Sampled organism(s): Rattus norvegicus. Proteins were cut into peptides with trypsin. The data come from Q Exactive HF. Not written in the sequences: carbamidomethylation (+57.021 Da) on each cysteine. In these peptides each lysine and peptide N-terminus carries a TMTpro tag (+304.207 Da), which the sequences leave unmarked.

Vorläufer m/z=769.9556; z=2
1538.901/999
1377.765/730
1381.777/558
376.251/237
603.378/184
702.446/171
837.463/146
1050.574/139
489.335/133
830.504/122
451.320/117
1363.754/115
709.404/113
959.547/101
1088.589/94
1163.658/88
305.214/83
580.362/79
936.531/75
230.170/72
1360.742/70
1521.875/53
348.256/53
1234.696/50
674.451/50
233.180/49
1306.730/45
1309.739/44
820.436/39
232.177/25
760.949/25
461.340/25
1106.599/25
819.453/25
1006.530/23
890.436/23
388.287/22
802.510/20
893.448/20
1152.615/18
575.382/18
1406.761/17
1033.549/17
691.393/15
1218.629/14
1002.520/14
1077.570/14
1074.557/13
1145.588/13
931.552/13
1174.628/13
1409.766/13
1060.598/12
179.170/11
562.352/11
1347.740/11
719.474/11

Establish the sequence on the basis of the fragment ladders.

The precursor ion (m/z 769.9556, charge 2+) has a neutral mass of 1537.897 Da.

y series (read from the C-terminus; start 19.018, water plus a proton):
y1 451.320: +432.302 = K(+304.21)
y2 580.362: +129.042 = E
y3 709.404: +129.042 = E
y4 837.463: +128.059 = Q
y5 936.531: +99.068 = V
y6 1050.574: +114.043 = N
y7 1163.658: +113.084 = L/I
Remaining mass between the last y ion and MH+: 375.25 = A with the terminal +304.21

From the N-terminus, the b series, with one proton (1.007) as its origin:
b1 376.251: +375.244 = A with the terminal +304.21
b2 489.335: +113.084 = L/I
b3 603.378: +114.043 = N
b4 702.446: +99.068 = V
b5 830.504: +128.058 = Q
b6 959.547: +129.043 = E
b7 1088.589: +129.042 = E
Delta (MH+ - H2O - last b): 432.30 = K(+304.21)

The assignment is AINVQEEK, and calculation gives its mass as 1537.896 Da. Note that the steps do not separate L from I.

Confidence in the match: 0.99
Assigned peaks: 305.214 (intact tag) | 348.256 (a1) | 376.251 (b1) | 451.320 (y1) | 461.340 (a2) | 489.335 (b2) | 562.352 (y2-H2O) | 575.382 (a3) | 580.362 (y2) | 603.378 (b3) | 674.451 (a4) | 691.393 (y3-H2O) | 702.446 (b4) | 709.404 (y3) | 760.949 (precursor-H2O++) | 802.510 (a5) | 819.453 (y4-H2O) | 820.436 (y4-NH3) | 830.504 (b5) | 837.463 (y4) | 931.552 (a6) | 936.531 (y5) | 959.547 (b6) | 1033.549 (y6-NH3) | 1050.574 (y6) | 1060.598 (a7) | 1088.589 (b7) | 1163.658 (y7) | 1538.901 (precursor)